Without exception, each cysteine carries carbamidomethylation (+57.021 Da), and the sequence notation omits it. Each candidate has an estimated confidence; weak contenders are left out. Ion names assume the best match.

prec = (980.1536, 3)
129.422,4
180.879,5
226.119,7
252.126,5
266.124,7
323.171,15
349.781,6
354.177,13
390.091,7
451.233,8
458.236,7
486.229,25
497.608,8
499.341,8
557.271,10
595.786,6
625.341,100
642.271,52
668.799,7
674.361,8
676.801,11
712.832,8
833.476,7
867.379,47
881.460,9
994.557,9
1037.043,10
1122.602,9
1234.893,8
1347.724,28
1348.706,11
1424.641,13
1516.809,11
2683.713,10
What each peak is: 226.119 internal QP | 266.124 internal HQ | 323.171 internal PQP | 354.177 internal QPQ | 451.233 internal QPQP | 557.271 internal PPQYA | 625.341 y5 | 642.271 b5 | 674.361 y11++ | 676.801 b11++ | 867.379 b7 | 881.460 y7 | 994.557 y8 | 1122.602 y9 | 1347.724 y11
Call: (pyro)-QHQHQPQPPQYAPAPQQLQQPPQQR - good, 90%
PTMs: cyclisation to pyroglutamate on the N-terminus; Molecular formula: C129H192N42O38; Calculated mass: 2937.4383 Da; Error: +0.2 ppm; Bond coverage: 8 of 24; Source protein: GRB2-related adapter protein 2 (GRAP2, O75791); Species: Homo sapiens; Precursor neutral mass: 2937.439 Da

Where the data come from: Organism(s): Homo sapiens. Fragmentation type: HCD.